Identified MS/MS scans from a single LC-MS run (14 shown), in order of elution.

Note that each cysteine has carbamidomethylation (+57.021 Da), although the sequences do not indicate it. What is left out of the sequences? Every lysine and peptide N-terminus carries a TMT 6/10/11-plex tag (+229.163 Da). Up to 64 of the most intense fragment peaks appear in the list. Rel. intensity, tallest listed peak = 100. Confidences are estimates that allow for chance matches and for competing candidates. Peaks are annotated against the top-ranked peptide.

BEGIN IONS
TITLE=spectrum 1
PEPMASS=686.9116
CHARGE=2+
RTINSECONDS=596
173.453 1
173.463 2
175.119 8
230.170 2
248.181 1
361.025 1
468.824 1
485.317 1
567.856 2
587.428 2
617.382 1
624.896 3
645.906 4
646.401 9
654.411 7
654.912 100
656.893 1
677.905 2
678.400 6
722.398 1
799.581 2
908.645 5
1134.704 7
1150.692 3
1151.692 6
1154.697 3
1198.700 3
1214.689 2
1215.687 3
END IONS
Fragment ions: 175.119 [y1] | 230.170 [intact tag] | 468.824 [b4++] | 587.428 [b1] | 654.912 [precursor-CH4SO++] | 677.905 [precursor-H2O++] | 678.400 [precursor-NH3++] | 722.398 [y6-CH4SO] | 799.581 [b3] | 1134.704 [b6-CH4SO] | 1198.700 [b6]
Likeliest peptide: KVLHM[Oxidation]DR (fairly high, 90%)
Monoisotopic mass: 1371.8062 Da
Precursor error: +1.8 ppm
Bonds covered: 4 of 6

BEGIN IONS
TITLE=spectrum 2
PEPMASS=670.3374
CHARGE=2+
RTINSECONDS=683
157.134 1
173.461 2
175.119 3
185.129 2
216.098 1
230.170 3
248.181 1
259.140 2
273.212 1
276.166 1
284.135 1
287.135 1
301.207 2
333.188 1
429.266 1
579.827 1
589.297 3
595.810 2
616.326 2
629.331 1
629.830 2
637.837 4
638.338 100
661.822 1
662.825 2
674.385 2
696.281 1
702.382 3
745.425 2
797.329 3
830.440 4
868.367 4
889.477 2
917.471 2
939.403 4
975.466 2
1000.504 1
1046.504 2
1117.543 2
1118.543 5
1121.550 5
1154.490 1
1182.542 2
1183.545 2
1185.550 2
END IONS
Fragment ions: 175.119 [y1] | 230.170 [intact tag] | 259.140 [y2-NH3] | 273.212 [a1] | 276.166 [y2] | 301.207 [b1] | 429.266 [b2] | 589.297 [b3] | 638.338 [precursor-CH4SO++] | 661.822 [precursor-NH3++] | 674.385 [a4] | 702.382 [b4] | 830.440 [b5] | 889.477 [a6] | 917.471 [b6] | 975.466 [y8-CH4SO] | 1000.504 [b7-CH4SO] | 1046.504 [b7-H2O]
Likeliest peptide: AQCIQSM[Oxidation]TR (fairly high, 90%)
Monoisotopic mass: 1338.6587 Da
Precursor error: +1.2 ppm
Bonds covered: 8 of 8
Source protein: Septin-4 (SEPTIN4, O43236)
Residues: 409-417

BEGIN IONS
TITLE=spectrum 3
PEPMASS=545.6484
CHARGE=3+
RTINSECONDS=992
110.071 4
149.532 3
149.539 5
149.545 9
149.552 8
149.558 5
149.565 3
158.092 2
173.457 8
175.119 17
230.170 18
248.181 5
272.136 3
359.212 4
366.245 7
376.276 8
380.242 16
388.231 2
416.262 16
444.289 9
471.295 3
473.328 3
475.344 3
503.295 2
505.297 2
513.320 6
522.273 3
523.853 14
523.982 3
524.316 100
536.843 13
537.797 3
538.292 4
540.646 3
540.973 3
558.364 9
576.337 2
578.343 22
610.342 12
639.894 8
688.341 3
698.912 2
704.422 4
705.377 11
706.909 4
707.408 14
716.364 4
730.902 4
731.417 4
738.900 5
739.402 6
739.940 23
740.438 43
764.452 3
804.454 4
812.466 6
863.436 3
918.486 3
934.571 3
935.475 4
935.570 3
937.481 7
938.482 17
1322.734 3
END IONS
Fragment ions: 158.092 [y1-NH3] | 175.119 [y1] | 230.170 [intact tag] | 380.242 [b3++] | 416.262 [y3] | 503.295 [b5++] | 524.316 [precursor-CH4SO+++] | 610.342 [b7++] | 812.466 [y7-CH4SO]
Likeliest peptide: GKDM[Oxidation]VVDIQR (fairly high, 90%)
Monoisotopic mass: 1633.9227 Da
Precursor error: +0.4 ppm
Bonds covered: 4 of 9
Source protein: Nuclear migration protein nudC (NUDC, Q9Y266)
Residues: 195-204

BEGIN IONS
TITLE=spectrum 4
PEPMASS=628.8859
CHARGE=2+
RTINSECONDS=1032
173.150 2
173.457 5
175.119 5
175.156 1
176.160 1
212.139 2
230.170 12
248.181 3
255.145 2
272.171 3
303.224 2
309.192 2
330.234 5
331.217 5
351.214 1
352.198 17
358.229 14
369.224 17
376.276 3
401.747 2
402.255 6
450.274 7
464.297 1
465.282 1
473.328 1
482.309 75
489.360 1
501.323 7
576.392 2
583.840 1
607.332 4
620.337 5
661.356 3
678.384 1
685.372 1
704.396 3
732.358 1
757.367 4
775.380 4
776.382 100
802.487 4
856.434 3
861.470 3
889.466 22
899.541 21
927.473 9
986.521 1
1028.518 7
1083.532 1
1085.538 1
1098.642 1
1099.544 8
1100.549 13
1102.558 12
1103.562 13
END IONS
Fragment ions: 230.170 [intact tag] | 330.234 [a1] | 358.229 [b1] | 376.276 [y1] | 401.747 [y5++] | 450.274 [y6++] | 489.360 [y2] | 576.392 [y3] | 802.487 [y5] | 899.541 [y6]
Likeliest peptide: QPPESLK (fairly high, 90%)
Monoisotopic mass: 1255.7542 Da
Precursor error: +2.4 ppm
Bonds covered: 5 of 6
Source protein: NADH dehydrogenase [ubiquinone] iron-sulfur protein 3, mitochondrial (NDUFS3, O75489)
Residues: 247-253
Looks chimeric with: TAVCDIPPR, charge 2, m/z 629.34; its peaks: 175.119 [y1] | 272.171 [y2] | 369.224 [y3] | 402.255 [b2] | 482.309 [y4] | 501.323 [b3] | 661.356 [b4] | 757.367 [y6] | 776.382 [b5] | 856.434 [y7] | 889.466 [b6] | 927.473 [y8] | 986.521 [b7]

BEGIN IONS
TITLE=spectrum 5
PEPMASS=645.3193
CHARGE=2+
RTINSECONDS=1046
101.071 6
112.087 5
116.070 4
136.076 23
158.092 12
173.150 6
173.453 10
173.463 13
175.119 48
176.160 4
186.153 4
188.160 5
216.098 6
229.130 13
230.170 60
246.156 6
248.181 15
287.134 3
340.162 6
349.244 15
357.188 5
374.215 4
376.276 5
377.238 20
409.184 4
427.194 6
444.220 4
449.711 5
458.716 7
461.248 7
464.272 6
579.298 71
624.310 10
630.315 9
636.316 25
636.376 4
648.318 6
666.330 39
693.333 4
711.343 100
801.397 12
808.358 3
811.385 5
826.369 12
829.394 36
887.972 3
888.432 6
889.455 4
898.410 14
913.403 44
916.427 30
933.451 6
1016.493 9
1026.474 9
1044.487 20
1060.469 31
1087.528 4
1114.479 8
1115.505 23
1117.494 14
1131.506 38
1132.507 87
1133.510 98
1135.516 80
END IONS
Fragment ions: 101.071 [Imm-Q] | 112.087 [Imm-R-NH3] | 136.076 [Imm-Y] | 158.092 [y1-NH3] | 175.119 [y1] | 216.098 [int(SQ)] | 229.130 [y2-NH3] | 230.170 [intact tag] | 246.156 [y2] | 287.134 [int(SQA)] | 349.244 [a1] | 357.188 [y3-NH3] | 374.215 [y3] | 377.238 [b1] | 444.220 [y4-NH3] | 461.248 [y4] | 464.272 [b2] | 579.298 [b3] | 624.310 [y5] | 636.316 [precursor-H2O++] | 648.318 [b4-H2O] | 666.330 [b4] | 693.333 [y6-H2O] | 711.343 [y6] | 801.397 [a5] | 808.358 [y7-H2O] | 811.385 [b5-H2O] | 826.369 [y7] | 829.394 [b5] | 888.432 [a6] | 898.410 [b6-H2O] | 913.403 [y8] | 916.427 [b6] | 1016.493 [a7] | 1026.474 [b7-H2O] | 1044.487 [b7]
Likeliest peptide: FSDSYSQAR (high, 99%)
Monoisotopic mass: 1288.6251 Da
Precursor error: -0.8 ppm
Bonds covered: 8 of 8
Source protein: Mitochondria-eating protein (SPATA18, Q8TC71)
Residues: 306-314

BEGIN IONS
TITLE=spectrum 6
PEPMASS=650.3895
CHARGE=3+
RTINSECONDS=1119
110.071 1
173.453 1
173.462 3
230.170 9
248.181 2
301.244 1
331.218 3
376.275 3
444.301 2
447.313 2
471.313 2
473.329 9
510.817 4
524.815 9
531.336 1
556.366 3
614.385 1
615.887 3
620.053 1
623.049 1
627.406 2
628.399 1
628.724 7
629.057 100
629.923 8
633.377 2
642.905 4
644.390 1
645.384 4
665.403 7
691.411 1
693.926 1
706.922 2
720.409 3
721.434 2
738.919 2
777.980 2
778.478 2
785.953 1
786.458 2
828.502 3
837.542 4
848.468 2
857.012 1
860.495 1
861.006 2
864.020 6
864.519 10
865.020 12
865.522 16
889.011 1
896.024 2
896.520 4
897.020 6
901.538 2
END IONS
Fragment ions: 230.170 [intact tag] | 331.218 [b1] | 376.275 [y1] | 444.301 [b2] | 473.329 [y2] | 524.815 [b5++] | 531.336 [b3] | 556.366 [y3-CH4SO] | 627.406 [y4-CH4SO] | 629.057 [precursor-CH4SO+++] | 644.390 [precursor-H2O+++] | 665.403 [b8++] | 738.919 [b9++] | 837.542 [y6-CH4SO] | 901.538 [y6]
Likeliest peptide: TISCKPLAM[Oxidation]PK (fairly high, 90%)
Monoisotopic mass: 1948.1458 Da
Precursor error: +0.4 ppm
Bonds covered: 7 of 10
Source protein: Stabilizer of axonemal microtubules 1 (SAXO1, Q8IYX7)
Residues: 185-195

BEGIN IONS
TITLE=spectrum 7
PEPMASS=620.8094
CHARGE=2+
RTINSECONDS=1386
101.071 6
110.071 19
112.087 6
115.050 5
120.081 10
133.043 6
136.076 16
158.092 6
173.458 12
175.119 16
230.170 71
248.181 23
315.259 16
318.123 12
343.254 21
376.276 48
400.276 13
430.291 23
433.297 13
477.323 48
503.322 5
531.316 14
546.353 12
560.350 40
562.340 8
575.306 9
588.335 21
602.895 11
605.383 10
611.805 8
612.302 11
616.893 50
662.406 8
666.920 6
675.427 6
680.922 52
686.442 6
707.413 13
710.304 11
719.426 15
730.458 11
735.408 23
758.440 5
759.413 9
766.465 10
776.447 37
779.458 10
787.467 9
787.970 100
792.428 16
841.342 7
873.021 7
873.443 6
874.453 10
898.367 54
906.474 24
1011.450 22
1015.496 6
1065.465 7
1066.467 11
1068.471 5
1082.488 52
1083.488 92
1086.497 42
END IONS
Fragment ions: 112.087 [Imm-R-NH3] | 120.081 [Imm-F] | 133.043 [Imm-C(cam)] | 158.092 [y1-NH3] | 175.119 [y1] | 230.170 [intact tag] | 315.259 [a1] | 318.123 [y2-NH3] | 343.254 [b1] | 400.276 [b2] | 503.322 [a3] | 531.316 [b3] | 588.335 [b4] | 611.805 [precursor-H2O++] | 612.302 [precursor-NH3++] | 707.413 [a5] | 710.304 [y6] | 735.408 [b5] | 792.428 [b6] | 841.342 [y7] | 898.367 [y8] | 906.474 [b7]
Likeliest peptide: LGMGFGNCR (high, 99%)
Monoisotopic mass: 1239.6055 Da
Precursor error: -1.0 ppm
Bonds covered: 8 of 8
Source protein: ADP-ribosylation factor GTPase-activating protein 3 (ARFGAP3, Q9NP61)
Residues: 305-313

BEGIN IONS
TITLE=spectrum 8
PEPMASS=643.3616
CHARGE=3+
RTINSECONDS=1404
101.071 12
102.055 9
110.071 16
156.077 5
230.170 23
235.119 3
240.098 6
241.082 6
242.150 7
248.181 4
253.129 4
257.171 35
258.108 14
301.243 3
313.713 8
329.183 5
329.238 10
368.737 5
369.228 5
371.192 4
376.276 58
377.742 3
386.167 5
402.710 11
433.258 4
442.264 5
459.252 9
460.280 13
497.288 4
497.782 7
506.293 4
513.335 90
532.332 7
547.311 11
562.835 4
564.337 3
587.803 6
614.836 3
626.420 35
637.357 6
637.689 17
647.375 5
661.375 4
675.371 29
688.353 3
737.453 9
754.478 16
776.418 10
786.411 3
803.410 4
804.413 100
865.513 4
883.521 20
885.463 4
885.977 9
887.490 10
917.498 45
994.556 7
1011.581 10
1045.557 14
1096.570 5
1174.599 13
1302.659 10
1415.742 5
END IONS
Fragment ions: 101.071 [Imm-Q] | 102.055 [Imm-E] | 110.071 [Imm-H] | 230.170 [intact tag] | 240.098 [int(QE-H2O)] | 242.150 [int(IQ)] | 257.171 [y2++] | 258.108 [int(QE)] | 301.243 [a1] | 313.713 [y3++] | 329.238 [b1] | 369.228 [y4-NH3++] | 371.192 [int(QEI)] | 376.276 [y1] | 377.742 [y4++] | 386.167 [int(QEQ)] | 433.258 [y5-H2O++] | 442.264 [y5++] | 460.280 [b2] | 497.288 [y6-H2O++] | 497.782 [y6-NH3++] | 506.293 [y6++] | 513.335 [y2] | 547.311 [b3] | 562.835 [y7++] | 626.420 [y3] | 637.357 [precursor-H2O+++] | 637.689 [precursor-NH3+++] | 647.375 [a4] | 675.371 [b4] | 737.453 [y4-NH3] | 754.478 [y4] | 776.418 [a5] | 804.413 [b5] | 865.513 [y5-H2O] | 883.521 [y5] | 917.498 [b6] | 994.556 [y6-NH3] | 1011.581 [y6] | 1045.557 [b7] | 1174.599 [b8] | 1302.659 [b9] | 1415.742 [b10]
Likeliest peptide: VMSQEIQEQLHK (high, 99%)
Monoisotopic mass: 1927.0603 Da
Precursor error: +1.4 ppm
Bonds covered: 11 of 11
Source protein: Cytoplasmic dynein 1 heavy chain 1 (DYNC1H1, Q14204)
Residues: 3255-3266

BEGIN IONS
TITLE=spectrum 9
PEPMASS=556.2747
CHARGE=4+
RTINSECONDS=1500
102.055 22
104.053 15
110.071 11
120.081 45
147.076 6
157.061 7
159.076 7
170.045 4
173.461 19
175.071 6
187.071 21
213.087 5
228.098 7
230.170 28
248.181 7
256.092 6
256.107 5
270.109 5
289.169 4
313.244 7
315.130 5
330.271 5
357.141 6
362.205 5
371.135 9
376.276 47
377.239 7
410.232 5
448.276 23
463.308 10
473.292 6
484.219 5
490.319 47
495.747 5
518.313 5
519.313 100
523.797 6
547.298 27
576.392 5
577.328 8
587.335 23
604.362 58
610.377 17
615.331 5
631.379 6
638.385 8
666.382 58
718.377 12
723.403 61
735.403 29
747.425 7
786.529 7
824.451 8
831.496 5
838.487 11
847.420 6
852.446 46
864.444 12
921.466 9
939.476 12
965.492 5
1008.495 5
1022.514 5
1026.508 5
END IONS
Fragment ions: 102.055 [Imm-E] | 104.053 [Imm-M] | 120.081 [Imm-F] | 147.076 [int(SS-CO)] | 157.061 [int(SS-H2O)] | 159.076 [int(GT)] | 175.071 [int(SS)] | 187.071 [int(GE)] | 230.170 [intact tag] | 376.276 [y1] | 377.239 [b1] | 448.276 [b2] | 473.292 [y2-NH3] | 490.319 [y2] | 519.313 [b3] | 587.335 [y3-NH3] | 604.362 [y3] | 638.385 [a4] | 666.382 [b4] | 718.377 [y4-NH3] | 723.403 [b5] | 735.403 [y4] | 824.451 [a6] | 847.420 [y5-NH3] | 852.446 [b6] | 864.444 [y5] | 921.466 [b7-H2O] | 939.476 [b7] | 965.492 [y6] | 1008.495 [b8-H2O] | 1022.514 [y7] | 1026.508 [b8]
Likeliest peptide: FAAFGESSSSGTEMNNK (high, 99%)
Monoisotopic mass: 2221.0727 Da
Precursor error: -1.3 ppm
Bonds covered: 15 of 16
Source protein: Tubulin polymerization-promoting protein family member 2 (TPPP2, P59282)
Residues: 12-28

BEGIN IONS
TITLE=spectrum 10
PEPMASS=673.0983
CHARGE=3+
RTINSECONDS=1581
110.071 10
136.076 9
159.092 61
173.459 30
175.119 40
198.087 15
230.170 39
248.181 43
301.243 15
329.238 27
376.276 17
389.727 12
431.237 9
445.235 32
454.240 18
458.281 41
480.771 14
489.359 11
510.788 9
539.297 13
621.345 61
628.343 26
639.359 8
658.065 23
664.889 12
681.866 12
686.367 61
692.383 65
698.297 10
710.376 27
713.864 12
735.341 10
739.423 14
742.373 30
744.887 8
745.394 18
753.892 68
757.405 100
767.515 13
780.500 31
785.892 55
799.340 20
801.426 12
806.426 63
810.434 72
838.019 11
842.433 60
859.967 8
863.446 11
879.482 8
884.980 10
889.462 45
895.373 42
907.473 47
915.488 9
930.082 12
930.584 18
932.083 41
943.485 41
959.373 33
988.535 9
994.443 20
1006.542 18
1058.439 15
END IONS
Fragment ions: 110.071 [Imm-H] | 175.119 [y1] | 230.170 [intact tag] | 458.281 [b2] | 767.515 [y7] | 838.019 [y13++]
Likeliest peptide: IDHQGKLPVLLLGR (fairly high, 90%)
Monoisotopic mass: 2016.2614 Da
Precursor error: +5.8 ppm
Bonds covered: 4 of 13
Source protein: Serine protease HTRA1 (HTRA1, Q92743)
Residues: 256-269

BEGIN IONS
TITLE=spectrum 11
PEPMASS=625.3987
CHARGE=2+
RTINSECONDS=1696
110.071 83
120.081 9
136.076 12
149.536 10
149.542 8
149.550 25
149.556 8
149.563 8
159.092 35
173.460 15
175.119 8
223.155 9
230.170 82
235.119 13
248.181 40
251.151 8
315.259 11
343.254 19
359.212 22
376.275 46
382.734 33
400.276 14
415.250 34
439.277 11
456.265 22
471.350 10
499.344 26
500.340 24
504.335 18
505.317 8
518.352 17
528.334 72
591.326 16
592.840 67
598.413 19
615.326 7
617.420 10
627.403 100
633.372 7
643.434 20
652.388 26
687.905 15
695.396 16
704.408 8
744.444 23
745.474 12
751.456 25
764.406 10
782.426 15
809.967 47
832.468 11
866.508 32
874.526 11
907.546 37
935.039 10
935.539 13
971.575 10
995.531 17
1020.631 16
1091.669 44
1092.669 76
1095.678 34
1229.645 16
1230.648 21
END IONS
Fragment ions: 120.081 [Imm-F] | 230.170 [intact tag] | 315.259 [a1] | 343.254 [b1] | 376.275 [y1] | 400.276 [b2] | 471.350 [a3] | 499.344 [b3] | 505.317 [y2] | 598.413 [b4] | 652.388 [y3] | 745.474 [b5] | 751.456 [y4] | 874.526 [b6] | 907.546 [y6]
Likeliest peptide: LGVVFEK (high, 99%)
Monoisotopic mass: 1248.7848 Da
Precursor error: -1.5 ppm
Bonds covered: 6 of 6
Source protein: Phosphatidylinositol 3,4,5-trisphosphate 5-phosphatase 2 (INPPL1, O15357)
Residues: 377-383

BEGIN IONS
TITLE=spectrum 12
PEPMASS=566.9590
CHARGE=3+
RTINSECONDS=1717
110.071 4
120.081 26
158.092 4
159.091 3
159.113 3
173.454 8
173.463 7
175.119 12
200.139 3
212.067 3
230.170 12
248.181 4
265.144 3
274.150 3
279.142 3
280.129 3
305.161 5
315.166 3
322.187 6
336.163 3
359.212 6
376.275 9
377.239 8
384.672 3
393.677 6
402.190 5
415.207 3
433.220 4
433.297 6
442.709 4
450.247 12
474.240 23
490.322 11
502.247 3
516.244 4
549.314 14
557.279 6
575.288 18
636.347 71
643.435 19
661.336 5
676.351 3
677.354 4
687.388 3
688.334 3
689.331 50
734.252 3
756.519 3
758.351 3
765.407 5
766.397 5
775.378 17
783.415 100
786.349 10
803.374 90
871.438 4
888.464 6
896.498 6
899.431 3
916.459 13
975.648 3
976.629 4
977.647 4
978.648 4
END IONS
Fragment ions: 120.081 [Imm-F] | 158.092 [y1-NH3] | 175.119 [y1] | 230.170 [intact tag] | 305.161 [y2-NH3] | 315.166 [int(SVQ)] | 322.187 [y2] | 359.212 [b1] | 433.220 [y3-NH3] | 450.247 [y3] | 474.240 [b2] | 549.314 [y4] | 557.279 [b3-H2O] | 575.288 [b3] | 636.347 [y5] | 661.336 [a4] | 689.331 [b4] | 765.407 [y6-H2O] | 775.378 [a5] | 783.415 [y6] | 786.349 [b5-NH3] | 803.374 [b5] | 888.464 [a6] | 896.498 [y7] | 899.431 [b6-NH3] | 916.459 [b6]
Likeliest peptide: EDTNNLFSVQFR (high, 99%)
Monoisotopic mass: 1697.8576 Da
Precursor error: -1.4 ppm
Bonds covered: 11 of 11
Source protein: Presequence protease, mitochondrial (PITRM1, Q5JRX3)
Residues: 82-93

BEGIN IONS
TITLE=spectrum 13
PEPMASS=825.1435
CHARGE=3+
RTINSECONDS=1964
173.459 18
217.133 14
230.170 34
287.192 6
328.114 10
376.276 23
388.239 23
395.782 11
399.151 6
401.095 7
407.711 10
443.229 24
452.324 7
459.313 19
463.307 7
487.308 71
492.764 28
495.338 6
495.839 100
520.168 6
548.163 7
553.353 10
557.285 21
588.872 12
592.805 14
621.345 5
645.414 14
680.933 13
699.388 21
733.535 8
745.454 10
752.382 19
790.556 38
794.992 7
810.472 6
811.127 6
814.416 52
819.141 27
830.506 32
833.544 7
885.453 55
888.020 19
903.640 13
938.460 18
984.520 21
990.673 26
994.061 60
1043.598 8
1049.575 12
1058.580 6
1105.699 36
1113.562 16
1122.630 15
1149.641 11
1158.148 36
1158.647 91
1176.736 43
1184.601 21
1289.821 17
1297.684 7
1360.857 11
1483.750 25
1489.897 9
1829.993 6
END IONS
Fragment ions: 230.170 [intact tag] | 287.192 [b1] | 328.114 [int(PDD)] | 376.276 [y1] | 388.239 [b2] | 395.782 [y3++] | 399.151 [int(PDDA)] | 452.324 [y4++] | 459.313 [a3] | 487.308 [b3] | 495.839 [y5++] | 553.353 [y6++] | 588.872 [y7++] | 645.414 [y8++] | 680.933 [y9++] | 699.388 [b5] | 733.535 [y2] | 745.454 [y10++] | 790.556 [y3] | 794.992 [y11++] | 814.416 [b6] | 819.141 [precursor-H2O+++] | 830.506 [y12++] | 885.453 [b7] | 888.020 [y13++] | 903.640 [y4] | 984.520 [b8] | 990.673 [y5] | 994.061 [y15++] | 1043.598 [y16++] | 1049.575 [b17++] | 1105.699 [y6] | 1113.562 [b9] | 1176.736 [y7] | 1184.601 [b10] | 1289.821 [y8] | 1297.684 [b11] | 1360.857 [y9] | 1483.750 [b13] | 1489.897 [y10]
Likeliest peptide: GTVPDDAVEALADSLGKK (high, 99%)
Monoisotopic mass: 2472.4044 Da
Precursor error: +1.7 ppm
Bonds covered: 16 of 17
Source protein: Calpastatin (CAST, P20810)
Residues: 427-444

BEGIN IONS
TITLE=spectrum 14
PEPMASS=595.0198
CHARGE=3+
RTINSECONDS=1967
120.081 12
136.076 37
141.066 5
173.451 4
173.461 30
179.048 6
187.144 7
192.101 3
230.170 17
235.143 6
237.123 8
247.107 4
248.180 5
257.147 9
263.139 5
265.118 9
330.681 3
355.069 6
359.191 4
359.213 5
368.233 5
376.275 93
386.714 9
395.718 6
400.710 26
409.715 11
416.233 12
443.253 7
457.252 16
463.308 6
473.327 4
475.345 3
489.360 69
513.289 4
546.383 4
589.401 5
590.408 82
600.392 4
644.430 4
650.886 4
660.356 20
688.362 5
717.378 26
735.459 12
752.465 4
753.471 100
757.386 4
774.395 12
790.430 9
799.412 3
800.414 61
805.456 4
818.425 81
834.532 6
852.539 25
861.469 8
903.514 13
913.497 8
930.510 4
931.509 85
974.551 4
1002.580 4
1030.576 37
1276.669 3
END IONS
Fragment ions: 120.081 [Imm-F] | 136.076 [Imm-Y] | 230.170 [intact tag] | 235.143 [int(VY-CO)] | 237.123 [int(YT-CO)] | 247.107 [int(YT-H2O)] | 263.139 [int(VY)] | 265.118 [int(YT)] | 359.213 [b1] | 368.233 [y4-H2O++] | 376.275 [y1] | 416.233 [b2] | 489.360 [y2] | 513.289 [b3] | 590.408 [y3] | 660.356 [b4] | 717.378 [b5] | 735.459 [y4-H2O] | 753.471 [y4] | 790.430 [a6] | 800.414 [b6-H2O] | 818.425 [b6] | 834.532 [y5-H2O] | 852.539 [y5] | 903.514 [a7] | 913.497 [b7-H2O] | 931.509 [b7] | 1002.580 [a8] | 1030.576 [b8] | 1276.669 [b10-H2O]
Likeliest peptide: EGPFGTLVYTIK (high, 99%)
Monoisotopic mass: 1782.0333 Da
Precursor error: +2.4 ppm
Bonds covered: 11 of 11
Source protein: Metalloproteinase inhibitor 3 (TIMP3, P35625)
Residues: 54-65

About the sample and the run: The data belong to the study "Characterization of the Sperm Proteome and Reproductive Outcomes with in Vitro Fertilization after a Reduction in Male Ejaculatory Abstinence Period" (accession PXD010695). Organism: Homo sapiens. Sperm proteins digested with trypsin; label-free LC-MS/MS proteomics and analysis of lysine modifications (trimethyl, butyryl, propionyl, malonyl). Sample details: material: sperm from semen; clinical group: normal. The sample was digested using trypsin. Peptides were fragmented with HCD and the spectra were recorded on Orbitrap Fusion.